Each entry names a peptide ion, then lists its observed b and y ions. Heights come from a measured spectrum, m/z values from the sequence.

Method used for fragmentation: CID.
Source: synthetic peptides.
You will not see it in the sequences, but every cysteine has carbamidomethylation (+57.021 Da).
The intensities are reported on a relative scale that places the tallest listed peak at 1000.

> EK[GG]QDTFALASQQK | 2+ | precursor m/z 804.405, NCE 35
275.171=50 = y2;
372.188=100 = b2;
373.214=20 = y7^2;
403.230=70 = y3;
490.262=740 = y4;
500.246=90 = b3;
561.299=1000 = y5;
615.273=50 = b4;
618.815=10 = y11^2;
674.383=540 = y6;
716.321=30 = b5;
731.352=30 = b12^2;
739.884=70 = y12^2;
745.420=630 = y7;
863.389=60 = b6;
892.489=360 = y8;
934.427=70 = b7;
993.536=330 = y9;
1047.510=170 = b8;
1108.563=320 = y10;
1118.548=210 = b9;
1205.580=30 = b10;
1236.622=370 = y11;
1333.638=30 = b11;
1461.697=20 = b12

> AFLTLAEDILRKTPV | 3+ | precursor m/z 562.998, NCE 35
215.139=30 = y2;
219.113=100 = b2;
332.197=50 = b3;
413.779=30 = y7^2;
433.245=40 = b4;
471.293=10 = y8^2;
535.814=40 = y9^2;
546.329=90 = b5;
571.332=60 = y10^2;
627.874=180 = y11^2;
678.398=510 = y12^2;
686.403=10 = b12^2;
734.940=1000 = y13^2;
736.927=60 = b13^2;
785.454=20 = b14^2

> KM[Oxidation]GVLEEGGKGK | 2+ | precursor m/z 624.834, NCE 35
276.138=220 = b2;
446.272=530 = y5;
459.223=30 = b9^2;
487.269=70 = y10^2;
545.312=210 = b5;
551.782=110 = b11^2;
704.357=580 = y7;
803.397=650 = b7;
973.531=1000 = y10;
1102.556=30 = b11

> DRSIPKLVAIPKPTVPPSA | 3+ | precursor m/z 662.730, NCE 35
274.140=30 = y3;
371.193=260 = y4;
405.745=10 = b7^2;
455.279=30 = b8^2;
472.251=120 = b4;
490.798=30 = b9^2;
547.340=160 = b10^2;
569.304=10 = b5;
571.309=40 = y6;
588.853=10 = y12^2;
595.866=20 = b11^2;
645.395=50 = y13^2;
697.399=30 = b6;
758.964=20 = b14^2;
808.498=1000 = b15^2;
810.483=40 = b7;
857.025=30 = b16^2;
893.509=260 = y9;
909.552=10 = b8;
1006.593=20 = y10;
1077.630=20 = y11;
1093.673=20 = b10

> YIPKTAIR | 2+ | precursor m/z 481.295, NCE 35
277.155=90 = b2;
343.221=1000 = y6^2;
359.240=20 = y3;
399.763=20 = y7^2;
460.288=150 = y4;
588.383=30 = y5;
685.436=700 = y6